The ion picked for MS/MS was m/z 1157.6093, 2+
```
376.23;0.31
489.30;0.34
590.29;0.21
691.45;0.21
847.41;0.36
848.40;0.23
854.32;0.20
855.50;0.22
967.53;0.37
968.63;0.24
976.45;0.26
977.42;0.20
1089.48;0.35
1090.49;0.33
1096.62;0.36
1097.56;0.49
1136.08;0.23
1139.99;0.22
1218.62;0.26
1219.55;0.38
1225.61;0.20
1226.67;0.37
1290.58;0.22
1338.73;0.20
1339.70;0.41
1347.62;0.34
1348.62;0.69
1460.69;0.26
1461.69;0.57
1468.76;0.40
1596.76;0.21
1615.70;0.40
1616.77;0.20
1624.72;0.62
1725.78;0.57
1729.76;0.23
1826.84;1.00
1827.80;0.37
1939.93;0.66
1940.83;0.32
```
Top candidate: [TMTpro]-AITTYIEELEQSLGSAER, near certain, 99%
PTMs: a TMTpro tag on the N-terminus
Explained intensity: 41%
Cleavages seen: 11 of 17
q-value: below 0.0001
Order not shown by the fragments: Q11-S15, A16-R18
Assigned peaks: 847.41 = y8+, 976.45 = y9+, 1089.48 = y10+, 1218.62 = y11+, 1347.62 = y12+, 1460.69 = y13+, 376.23 = b1+, 489.30 = b2+, 590.29 = b3+, 691.45 = b4+, 967.53 = b6+, 1096.62 = b7+, 1225.61 = b8+, 1338.73 = b9+, 1939.93 = b15+, 848.40 = y8+ iso1, 968.63 = b6+ iso1, 977.42 = y9+ iso1, 1940.83 = b15+ iso1

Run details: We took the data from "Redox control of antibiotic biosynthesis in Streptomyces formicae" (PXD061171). The sample under study is from Streptomyces formicae. Conditions of this sample: material: whole-cell biomass; medium: SFM agar; time: 5 days growth. Proteins were proteolysed with trypsin. Run on Orbitrap Eclipse, fragmented with CID. Fragment tolerance: 0.5 m/z.